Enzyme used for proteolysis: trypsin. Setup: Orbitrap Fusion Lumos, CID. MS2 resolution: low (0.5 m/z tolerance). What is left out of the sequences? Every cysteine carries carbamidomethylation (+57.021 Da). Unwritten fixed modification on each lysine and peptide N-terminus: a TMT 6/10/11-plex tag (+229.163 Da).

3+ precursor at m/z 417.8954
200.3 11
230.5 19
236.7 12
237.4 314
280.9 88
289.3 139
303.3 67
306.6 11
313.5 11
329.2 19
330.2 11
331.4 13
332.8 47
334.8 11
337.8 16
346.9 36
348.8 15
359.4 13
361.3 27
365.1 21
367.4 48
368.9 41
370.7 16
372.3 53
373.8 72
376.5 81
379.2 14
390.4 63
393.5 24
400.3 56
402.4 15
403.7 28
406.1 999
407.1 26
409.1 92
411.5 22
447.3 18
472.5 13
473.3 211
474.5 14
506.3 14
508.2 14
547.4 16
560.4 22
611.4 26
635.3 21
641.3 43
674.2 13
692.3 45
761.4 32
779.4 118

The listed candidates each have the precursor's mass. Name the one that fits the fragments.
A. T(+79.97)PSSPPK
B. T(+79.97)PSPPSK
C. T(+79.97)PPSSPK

Answer: C

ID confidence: 0.90
Peaks accounted for:
237.4	y2++
280.9	y3++
346.9	b4++
376.5	y1+
473.3	y2+
474.5	y2+ isotope
560.4	y3+
692.3	b4+
761.4	b5-H2O+
779.4	b5+